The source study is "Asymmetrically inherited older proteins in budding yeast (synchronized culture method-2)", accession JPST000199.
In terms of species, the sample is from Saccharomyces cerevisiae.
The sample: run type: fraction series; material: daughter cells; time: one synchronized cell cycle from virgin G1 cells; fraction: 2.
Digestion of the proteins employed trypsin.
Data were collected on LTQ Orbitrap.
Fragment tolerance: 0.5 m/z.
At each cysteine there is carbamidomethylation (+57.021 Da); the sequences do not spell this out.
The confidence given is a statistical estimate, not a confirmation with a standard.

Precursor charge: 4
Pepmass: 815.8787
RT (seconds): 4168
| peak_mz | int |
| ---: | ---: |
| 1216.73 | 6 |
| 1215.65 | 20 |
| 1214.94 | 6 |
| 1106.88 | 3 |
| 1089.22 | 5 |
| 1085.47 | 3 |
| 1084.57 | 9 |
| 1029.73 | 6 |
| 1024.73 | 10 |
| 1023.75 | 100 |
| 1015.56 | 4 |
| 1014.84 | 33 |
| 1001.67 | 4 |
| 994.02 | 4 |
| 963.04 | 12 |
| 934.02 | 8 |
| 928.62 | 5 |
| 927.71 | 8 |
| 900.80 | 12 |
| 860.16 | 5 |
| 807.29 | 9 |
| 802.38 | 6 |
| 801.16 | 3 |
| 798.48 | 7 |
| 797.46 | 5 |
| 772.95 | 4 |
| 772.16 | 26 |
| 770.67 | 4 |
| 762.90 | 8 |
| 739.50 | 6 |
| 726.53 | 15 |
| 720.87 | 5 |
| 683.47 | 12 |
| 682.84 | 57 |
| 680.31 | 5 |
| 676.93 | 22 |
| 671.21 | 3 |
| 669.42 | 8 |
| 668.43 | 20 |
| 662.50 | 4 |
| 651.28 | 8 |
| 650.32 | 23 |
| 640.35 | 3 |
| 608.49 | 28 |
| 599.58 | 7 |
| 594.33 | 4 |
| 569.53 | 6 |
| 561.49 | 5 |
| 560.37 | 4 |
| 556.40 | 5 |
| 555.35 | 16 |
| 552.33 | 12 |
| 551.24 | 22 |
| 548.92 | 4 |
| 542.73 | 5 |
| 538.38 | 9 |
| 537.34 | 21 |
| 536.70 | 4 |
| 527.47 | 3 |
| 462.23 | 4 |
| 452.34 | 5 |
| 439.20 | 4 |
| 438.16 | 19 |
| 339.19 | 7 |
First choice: unknown
Neutral mass: 3259.486 Da